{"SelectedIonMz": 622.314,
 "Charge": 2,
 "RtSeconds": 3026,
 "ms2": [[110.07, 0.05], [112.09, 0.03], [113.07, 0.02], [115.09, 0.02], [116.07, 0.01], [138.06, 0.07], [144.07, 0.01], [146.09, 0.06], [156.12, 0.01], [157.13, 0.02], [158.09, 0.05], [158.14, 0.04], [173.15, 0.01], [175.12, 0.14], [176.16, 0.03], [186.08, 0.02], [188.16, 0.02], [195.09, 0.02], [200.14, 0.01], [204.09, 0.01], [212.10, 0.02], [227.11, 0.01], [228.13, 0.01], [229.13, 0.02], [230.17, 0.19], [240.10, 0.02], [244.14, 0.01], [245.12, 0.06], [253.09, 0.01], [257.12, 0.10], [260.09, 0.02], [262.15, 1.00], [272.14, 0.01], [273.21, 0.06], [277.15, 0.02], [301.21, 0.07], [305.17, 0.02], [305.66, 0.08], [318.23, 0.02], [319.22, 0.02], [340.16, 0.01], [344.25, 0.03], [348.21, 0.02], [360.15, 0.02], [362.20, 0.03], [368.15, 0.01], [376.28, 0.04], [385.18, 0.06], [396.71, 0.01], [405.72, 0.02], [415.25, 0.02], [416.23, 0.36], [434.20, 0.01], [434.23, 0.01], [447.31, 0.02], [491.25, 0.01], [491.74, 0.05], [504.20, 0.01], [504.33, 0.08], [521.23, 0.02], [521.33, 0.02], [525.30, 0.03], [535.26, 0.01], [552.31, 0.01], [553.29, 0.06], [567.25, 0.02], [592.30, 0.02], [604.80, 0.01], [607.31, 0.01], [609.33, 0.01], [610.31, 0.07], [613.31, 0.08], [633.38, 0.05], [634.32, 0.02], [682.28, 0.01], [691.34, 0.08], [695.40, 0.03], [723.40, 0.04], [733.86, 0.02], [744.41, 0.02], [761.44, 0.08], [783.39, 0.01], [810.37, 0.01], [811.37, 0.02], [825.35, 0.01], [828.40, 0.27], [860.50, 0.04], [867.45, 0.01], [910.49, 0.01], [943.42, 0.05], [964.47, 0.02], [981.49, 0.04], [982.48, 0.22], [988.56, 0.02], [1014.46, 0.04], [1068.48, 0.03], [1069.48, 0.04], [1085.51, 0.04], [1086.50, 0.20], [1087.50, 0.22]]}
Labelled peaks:
110.07  imm H
112.09  imm R-NH3
158.09  y(1)-NH3
175.12  y(1)
195.09  internal HG
230.17  whole tag
244.14  y(2)-H2O
245.12  y(2)-NH3
253.09  internal N[+0.9840]H
260.09  internal SGD
262.15  y(2)
273.21  a(1)
301.21  b(1)
360.15  y(3)-NH3
362.20  b(5)^2+
396.71  b(6)-H2O^2+
405.72  b(6)^2+
416.23  b(2)
434.20  y(4)
434.23  b(7)^2+
491.74  b(8)^2+
504.20  y(5)-NH3
521.23  y(5)
525.30  a(3)
535.26  b(9)^2+
553.29  b(3)
592.30  b(4)-H2O
610.31  b(4)
613.31  precursor-H2O^2+
634.32  y(6)
691.34  y(7)
695.40  a(5)
723.40  b(5)
811.37  y(8)-NH3
828.40  y(8)
867.45  b(7)
943.42  y(9)
964.47  b(8)-H2O
982.48  b(8)
Best match: [+229.1629]-AN[+0.9840]HGLSGDSR (99%)
Mods: a TMT 6/10/11-plex tag on the N-terminus and deamidation on N2; Molecular formula: C47[13C]4H83N16[15N]O19; Theoretical neutral mass: 1242.6156 Da; Explained intensity: 62%; Neutral mass: 1242.613 Da; Order not fixed by the main ion series: none

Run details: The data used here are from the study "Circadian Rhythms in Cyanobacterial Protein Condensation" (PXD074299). In terms of species, the sample is from Synechococcus elongatus PCC 7942 = FACHB-805. Protease used: trypsin. Recorded with HCD fragmentation (instrument: Orbitrap Fusion Lumos).